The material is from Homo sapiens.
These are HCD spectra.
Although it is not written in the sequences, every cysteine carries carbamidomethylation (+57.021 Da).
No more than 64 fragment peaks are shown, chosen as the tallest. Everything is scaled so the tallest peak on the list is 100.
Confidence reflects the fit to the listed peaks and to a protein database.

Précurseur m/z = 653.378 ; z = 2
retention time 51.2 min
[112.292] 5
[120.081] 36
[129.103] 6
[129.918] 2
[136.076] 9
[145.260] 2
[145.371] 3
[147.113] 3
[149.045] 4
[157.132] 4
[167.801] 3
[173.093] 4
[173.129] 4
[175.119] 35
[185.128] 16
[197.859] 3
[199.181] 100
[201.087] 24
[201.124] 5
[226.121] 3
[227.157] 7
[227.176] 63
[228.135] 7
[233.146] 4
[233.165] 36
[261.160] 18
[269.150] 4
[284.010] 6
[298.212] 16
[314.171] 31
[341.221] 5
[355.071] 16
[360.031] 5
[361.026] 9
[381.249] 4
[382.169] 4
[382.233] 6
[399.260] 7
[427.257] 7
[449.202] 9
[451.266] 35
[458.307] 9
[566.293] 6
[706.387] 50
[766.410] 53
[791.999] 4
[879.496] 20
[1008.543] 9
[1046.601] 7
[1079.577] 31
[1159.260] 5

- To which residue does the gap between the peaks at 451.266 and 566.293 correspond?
  The interval measures 115.027 and matches aspartate (D), residue mass 115.027.

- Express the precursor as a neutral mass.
  Taking the proton mass 1.00728 off the m/z and then multiplying by 2 gives 1304.741 Da.

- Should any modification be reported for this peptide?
  No, none.

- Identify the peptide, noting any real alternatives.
  1) LLAELLSDYIR [0.99]

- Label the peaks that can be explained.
  175.12 y1, 451.27 y3, 566.29 y4, 766.41 y6, 879.50 y7, 1008.54 y8, 1079.58 y9, 227.18 b2, 298.21 b3, 427.26 b4, 199.18 a2, 399.26 a4, 157.13 internal-LA-CO, 173.09 internal-AE-CO, 173.13 internal-LS-CO, 185.13 internal-LA, 201.09 internal-AE, 201.12 internal-LS, 314.17 internal-LAE, 136.08 immonium Y

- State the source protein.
  Sorting nexin-1 (SNX1, Q13596), residues 391 to 401.